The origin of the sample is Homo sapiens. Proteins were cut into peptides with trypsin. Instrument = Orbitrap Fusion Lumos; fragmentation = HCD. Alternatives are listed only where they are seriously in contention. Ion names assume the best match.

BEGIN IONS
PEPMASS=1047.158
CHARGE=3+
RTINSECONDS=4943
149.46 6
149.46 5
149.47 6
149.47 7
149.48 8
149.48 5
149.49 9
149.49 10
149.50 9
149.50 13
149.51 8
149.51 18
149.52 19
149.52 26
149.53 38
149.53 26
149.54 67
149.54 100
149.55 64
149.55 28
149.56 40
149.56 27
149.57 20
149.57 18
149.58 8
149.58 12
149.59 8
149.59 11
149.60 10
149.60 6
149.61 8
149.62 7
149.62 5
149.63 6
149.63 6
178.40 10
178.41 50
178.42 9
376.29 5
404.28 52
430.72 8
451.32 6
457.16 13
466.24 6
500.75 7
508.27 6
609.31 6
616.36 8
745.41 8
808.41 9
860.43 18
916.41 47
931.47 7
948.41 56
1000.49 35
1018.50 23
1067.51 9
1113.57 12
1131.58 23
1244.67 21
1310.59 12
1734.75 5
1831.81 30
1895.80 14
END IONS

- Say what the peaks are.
  y_3 at 508.27 | y_4 at 609.31 | y_6 at 808.41 | y_8 at 1067.51 | y_10 at 1310.59 | y_15 at 1895.80 | y_15++ at 948.41 | b_1 at 404.28 | b_3 at 616.36 | b_4 at 745.41 | b_5 at 860.43 | b_6 at 931.47 | b_7 at 1018.50 | b_8 at 1131.58 | b_9 at 1244.67 | y_14-CH4SO at 1734.75 | y_15-CH4SO at 1831.81 | y_15-CH4SO++ at 916.41 | b_7-H2O at 1000.49 | b_8-H2O at 1113.57 | a_1 at 376.29 | internal-PDED at 457.16

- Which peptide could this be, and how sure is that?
  (+304.21)-VPDEDASLIPPEM(+15.99)DNEC(+57.02)VAQTWFR 99%

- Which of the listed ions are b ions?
  b1, b3, b4, b5, b6, b7, b8 and b9.

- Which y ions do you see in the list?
  y3, y4, y6, y8, y10 and y15.